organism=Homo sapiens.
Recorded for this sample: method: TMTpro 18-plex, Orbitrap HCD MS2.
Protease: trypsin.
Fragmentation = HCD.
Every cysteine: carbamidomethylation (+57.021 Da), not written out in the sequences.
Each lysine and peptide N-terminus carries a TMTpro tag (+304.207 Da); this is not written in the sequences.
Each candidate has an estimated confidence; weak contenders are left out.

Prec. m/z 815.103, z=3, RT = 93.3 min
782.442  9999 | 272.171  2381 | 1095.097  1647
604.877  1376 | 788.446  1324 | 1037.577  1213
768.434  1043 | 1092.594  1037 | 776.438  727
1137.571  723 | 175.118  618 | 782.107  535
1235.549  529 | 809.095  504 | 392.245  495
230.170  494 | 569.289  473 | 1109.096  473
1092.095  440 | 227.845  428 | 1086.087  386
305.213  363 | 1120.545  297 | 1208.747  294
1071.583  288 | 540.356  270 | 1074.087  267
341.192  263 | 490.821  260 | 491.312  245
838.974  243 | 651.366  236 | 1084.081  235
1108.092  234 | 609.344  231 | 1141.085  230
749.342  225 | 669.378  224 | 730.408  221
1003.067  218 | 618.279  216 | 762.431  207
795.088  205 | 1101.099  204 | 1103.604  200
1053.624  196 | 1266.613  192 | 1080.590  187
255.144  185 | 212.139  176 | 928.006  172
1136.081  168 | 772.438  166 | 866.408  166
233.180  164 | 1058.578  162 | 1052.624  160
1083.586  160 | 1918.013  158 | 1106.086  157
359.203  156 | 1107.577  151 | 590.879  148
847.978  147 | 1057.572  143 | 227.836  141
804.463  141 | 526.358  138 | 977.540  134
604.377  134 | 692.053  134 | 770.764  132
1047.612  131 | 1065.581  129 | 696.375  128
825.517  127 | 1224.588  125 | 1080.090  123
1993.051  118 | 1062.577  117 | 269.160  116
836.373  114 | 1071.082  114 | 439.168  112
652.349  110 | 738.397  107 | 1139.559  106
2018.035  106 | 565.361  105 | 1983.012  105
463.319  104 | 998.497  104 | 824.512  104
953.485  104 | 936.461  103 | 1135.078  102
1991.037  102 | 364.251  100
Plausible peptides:
1. SVGKVEPSSQSPGRS[Phospho]PR | 0.80
2. SVGKVEPSSQS[Phospho]PGRSPR | 0.20
Too few site-determining ions to place the modification firmly.
Source protein: ELKS/Rab6-interacting/CAST family member 1 (ERC1, Q8IUD2) | Residues: 7-23 | Species: Homo sapiens
Annotated peaks (first sequence):
y1 175.118
y2-NH3 255.144
y2 272.171
tag ion 305.213
y3-H3PO4 341.192
a1 364.251
b1 392.245
y3 439.168
a2 463.319
b4^2 490.821
b2 491.312
b5^2 540.356
y11-H3PO4^2 569.289
b6^2 604.877
y11^2 618.279
y6-H3PO4 651.366
y7-H3PO4 738.397
y6 749.342
precursor-H3PO4^3 782.442
b10^2 804.463
precursor-H2O^3 809.095
y7 836.373
b11-H2O^2 838.974
b11^2 847.978
y15-H3PO4^2 928.006
y9-H3PO4 953.485
y16-H3PO4^2 977.540
b14^2 1003.067
b15-H3PO4^2 1037.577
y11-H3PO4 1137.571
b6 1208.747
y11 1235.549
y12-H3PO4 1266.613